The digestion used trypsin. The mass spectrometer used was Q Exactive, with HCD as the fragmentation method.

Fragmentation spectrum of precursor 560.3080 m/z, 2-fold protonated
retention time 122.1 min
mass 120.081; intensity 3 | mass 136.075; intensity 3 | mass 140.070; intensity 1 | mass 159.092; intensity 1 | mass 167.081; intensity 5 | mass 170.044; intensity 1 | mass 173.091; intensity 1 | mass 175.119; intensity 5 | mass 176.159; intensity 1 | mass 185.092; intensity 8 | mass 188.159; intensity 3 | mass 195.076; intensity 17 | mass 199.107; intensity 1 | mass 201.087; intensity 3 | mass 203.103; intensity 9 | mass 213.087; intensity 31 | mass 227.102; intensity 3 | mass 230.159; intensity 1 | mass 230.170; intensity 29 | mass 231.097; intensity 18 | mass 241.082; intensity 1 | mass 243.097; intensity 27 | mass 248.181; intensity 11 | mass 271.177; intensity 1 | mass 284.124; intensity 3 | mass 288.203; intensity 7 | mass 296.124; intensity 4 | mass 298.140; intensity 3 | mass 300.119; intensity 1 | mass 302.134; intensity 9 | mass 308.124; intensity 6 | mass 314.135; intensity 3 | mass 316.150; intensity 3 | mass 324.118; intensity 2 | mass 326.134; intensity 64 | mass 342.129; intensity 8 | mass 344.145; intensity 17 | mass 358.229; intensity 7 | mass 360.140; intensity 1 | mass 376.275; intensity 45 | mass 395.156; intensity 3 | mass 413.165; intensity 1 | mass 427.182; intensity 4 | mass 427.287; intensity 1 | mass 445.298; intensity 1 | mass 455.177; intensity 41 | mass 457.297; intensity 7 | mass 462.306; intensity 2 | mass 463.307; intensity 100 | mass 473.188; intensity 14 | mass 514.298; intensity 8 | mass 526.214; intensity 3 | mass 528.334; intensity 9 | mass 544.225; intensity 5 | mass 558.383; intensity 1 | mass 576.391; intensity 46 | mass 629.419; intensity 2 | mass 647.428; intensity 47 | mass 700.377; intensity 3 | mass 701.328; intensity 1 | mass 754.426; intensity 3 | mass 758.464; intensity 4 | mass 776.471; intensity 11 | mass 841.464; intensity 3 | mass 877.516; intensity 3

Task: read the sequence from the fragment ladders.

Precursor neutral mass is 1118.601 Da (m/z 560.3080, charge state 2+).

Stepping through the y ions from the C-terminus, beginning from water plus a proton (19.018):
y1 376.275: +357.257 = K(+229.16)
y2 463.307: +87.032 = S
y3 576.391: +113.084 = L/I
y4 647.428: +71.037 = A
y5 776.471: +129.043 = E
y6 877.516: +101.045 = T
What remains between the final y ion and the whole peptide (MH+)? 242.09 = possibly N + Q

b ladder, starting at 1.007 for a proton, read from the N-terminus:
b2 243.097: +242.090 = possibly N + Q
b3 344.145: +101.048 = T
b4 473.188: +129.043 = E
b5 544.225: +71.037 = A
Beyond the last b ion, up to the whole peptide (MH+, less water): 557.37 = an open gap

Putting the steps together: [242.090 Da]TEALSK[+229.1629]. This is not a full sequence. I and L are not distinguished.

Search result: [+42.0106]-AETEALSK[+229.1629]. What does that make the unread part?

- [+42.0106]-AE: calculated 242.090, observed 242.090
The peptide's calculated mass is 1118.602 Da.

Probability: 99%
Annotated peaks: y1 376.275, y2 463.307, y3 576.391, y4 647.428, y5 776.471, y6 877.516, b2 243.097, b3 344.145, b4 473.188, b5 544.225, y2-H2O 445.298, y3-H2O 558.383, y4-H2O 629.419, y5-H2O 758.464, b3-H2O 326.134, b4-H2O 455.177, b5-H2O 526.214, a3 316.150, internal-EA-CO 173.091, internal-EA 201.087, internal-ET-CO 203.103, internal-ET-H2O 213.087, internal-ET 231.097, internal-TEA-H2O 284.124, internal-TEA 302.134, internal-ETE-H2O 342.129, internal-ETE 360.140, cleaved tag 230.170
Probable second peptide in the scan: [+229.1629]-QVAPESHWPELR/3 at m/z 559.97, with y1 175.119, y2 288.203, b2 457.297, y4 514.298, b3 528.334, y5 700.377, b5 754.426, b6 841.464